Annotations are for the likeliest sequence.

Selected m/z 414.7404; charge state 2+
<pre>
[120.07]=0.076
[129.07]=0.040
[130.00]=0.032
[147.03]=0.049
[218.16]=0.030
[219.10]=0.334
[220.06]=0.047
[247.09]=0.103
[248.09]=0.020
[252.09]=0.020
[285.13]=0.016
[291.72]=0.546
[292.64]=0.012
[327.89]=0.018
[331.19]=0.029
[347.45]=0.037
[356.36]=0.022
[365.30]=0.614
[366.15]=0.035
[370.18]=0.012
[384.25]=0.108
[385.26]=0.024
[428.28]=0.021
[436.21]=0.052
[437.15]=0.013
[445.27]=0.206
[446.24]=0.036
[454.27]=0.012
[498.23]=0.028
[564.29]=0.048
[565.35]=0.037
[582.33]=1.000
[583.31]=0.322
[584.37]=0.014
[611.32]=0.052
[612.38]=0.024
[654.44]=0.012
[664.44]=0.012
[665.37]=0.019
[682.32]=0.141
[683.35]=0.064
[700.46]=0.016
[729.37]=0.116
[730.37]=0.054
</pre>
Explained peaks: y1 +K (147.03) | y2 +A (218.16) | y3 +L (331.19) | y4 +N (445.27) | y5 +H (582.33) | y5++ (291.72) | y6 +F (729.37) | y6++ (365.30) | b2 +VF (247.09) | b3 +H (384.25) | b4 +N (498.23) | b5 +L (611.32) | b6 +A (682.32) | y1-H2O (129.07) | y4-NH3 (428.28) | y5-H2O (564.29) | a2 (219.10) | imm F (120.07) | b3 iso1 (385.26) | y4 iso1 (446.24) | y5 iso1 (583.31) | b5 iso1 (612.38) | b6 iso1 (683.35) | y6 iso1 (730.37)
Best candidate: VFHNLAK [99%]
PTMs: none; Calculated monoisotopic mass: 827.4654 Da; Mass error: +1.1 ppm; Share of listed intensity explained: 90%; Protein's organism: Mesomycoplasma hyopneumoniae; Stretches of unproven order: none

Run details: Species listed for the study: Mesomycoplasma hyopneumoniae 232 and Mycoplasma feriruminatoris. Whole-proteome label-free shotgun comparison of a slow-growing mycoplasma (M. hyopneumoniae) and a fast-growing one (M. feriruminatoris) to study proteome features linked to growth rate. Cells of each species were grown in their own medium, lysed with urea or SDS buffer, with two biological replicates per condition and species. Conditions of this sample: strain: 232; material: cells; medium: Hayflick medium without glucose with 0.5% sodium pyruvate; time: 48 h growth. The protein sample was treated with trypsin for digestion. Tandem mass spectra were obtained on LTQ Orbitrap Velos by means of CID fragmentation. Expect fragment mass errors of up to 0.5 m/z.